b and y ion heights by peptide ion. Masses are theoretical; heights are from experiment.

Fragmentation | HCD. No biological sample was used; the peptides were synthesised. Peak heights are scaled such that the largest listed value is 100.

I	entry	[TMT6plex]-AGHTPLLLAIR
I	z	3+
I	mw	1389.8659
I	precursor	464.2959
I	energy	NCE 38
  Peak m/z      Abund        ion
   175.119         51        y_1
   248.147         89     b_3 2+
   288.203          9        y_2
   298.671         48     b_4 2+
   301.207         18        b_1
   347.198          9     b_5 2+
   358.229         94        b_2
   359.240         46        y_3
   398.276         10     y_7 2+
   403.740         14     b_6 2+
   460.282          4     b_7 2+
   472.324         72        y_4
   495.288         77        b_3
   585.408        100        y_5
   596.335         18        b_4
   608.884          1    b_10 2+
   698.492         47        y_6
   795.545         58        y_7
   896.593          2        y_8

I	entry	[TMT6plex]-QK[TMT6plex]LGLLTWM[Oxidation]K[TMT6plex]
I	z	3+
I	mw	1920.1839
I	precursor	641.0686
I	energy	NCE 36
  Peak m/z      Abund        ion
   355.199          5     y_3 2+
   358.247         23     b_2 2+
   376.276         33        y_1
   405.723          2     y_4 2+
   414.789         20     b_3 2+
   443.300         52     b_4 2+
   499.842        100     b_5 2+
   523.311         18        y_2
   556.384         93     b_6 2+
   606.908         74     b_7 2+
   699.947         13     b_8 2+
   709.390         13        y_3
   715.487          3        b_2
   773.465          3     b_9 2+
   782.488          5     y_9 2+
   810.438         15        y_4
   828.571          3        b_3
   885.592          7        b_4
   923.522          5        y_5
   998.676         10        b_5
  1093.628          2        y_7
  1111.760          8        b_6
  1212.808          7        b_7

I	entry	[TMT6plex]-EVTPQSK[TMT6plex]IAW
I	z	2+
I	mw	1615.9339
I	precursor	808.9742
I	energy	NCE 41
  Peak m/z      Abund        ion
   205.097          3        y_1
   359.213        100        b_1
   458.281         60        b_2
   559.329         61        b_3
   614.869         38     b_7 2+
   656.382          2        b_4
   671.411         17     b_8 2+
   706.929          7     b_9 2+
   746.476          9        y_4
   784.440         15        b_5
   833.508         14        y_5
   871.472         12        b_6
   961.567          5        y_6
  1058.620         39        y_7
  1159.667         11        y_8
  1258.736          9        y_9

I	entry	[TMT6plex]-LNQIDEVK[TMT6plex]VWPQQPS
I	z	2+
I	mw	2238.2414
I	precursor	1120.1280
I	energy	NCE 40
  Peak m/z      Abund        ion
   106.050          7        y_1
   203.103         18        y_2
   331.161          4        y_3
   343.254         38        b_1
   457.297         26        b_2
   556.273          6        y_5
   585.356         43        b_3
   698.440         19        b_4
   699.922        100     b_8 2+
   742.352          3        y_6
   749.456         48     b_9 2+
   813.467         53        b_5
   842.495         17    b_10 2+
   891.022          3    b_11 2+
   942.509         42        b_6
   955.051          5    b_12 2+
  1041.578         25        b_7
  1398.836         10        b_8
  1497.904          4        b_9

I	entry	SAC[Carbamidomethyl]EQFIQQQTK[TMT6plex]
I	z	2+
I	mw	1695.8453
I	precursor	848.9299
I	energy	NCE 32
  Peak m/z      Abund        ion
   159.076          6        b_2
   319.107         19        b_3
   376.276         64        y_1
   448.150         12        b_4
   477.323         50        y_2
   576.208         13        b_5
   605.382         48        y_3
   723.277         22        b_6
   733.441         52        y_4
   836.361          4        b_7
   861.499        100        y_5
   974.583         64        y_6
  1121.652         45        y_7
  1249.710         14        y_8
  1378.753          4        y_9
  1538.783         22       y_10

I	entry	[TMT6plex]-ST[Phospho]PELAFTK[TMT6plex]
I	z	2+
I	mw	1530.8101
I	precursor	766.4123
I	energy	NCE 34
  Peak m/z      Abund        ion
   317.202         14        b_1
   376.276         38        y_1
   477.323         18        y_2
   498.216         36        b_2
   608.315          2     y_8 2+
   624.392         17        y_3
   695.429         22        y_4
   724.312          3        b_4
   808.513         13        y_5
   837.396          3        b_5
   908.433          3        b_6
   937.556          4        y_6
  1034.608        100        y_7

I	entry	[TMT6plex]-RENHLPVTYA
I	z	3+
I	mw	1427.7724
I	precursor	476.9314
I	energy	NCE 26
  Peak m/z      Abund        ion
   253.118         30        y_2
   354.166          2        y_3
   383.712          3     b_4 2+
   440.254         31     b_5 2+
   488.780          9     b_6 2+
   538.314         51     b_7 2+
   588.838        100     b_8 2+
   670.370         15     b_9 2+
   879.500          3        b_5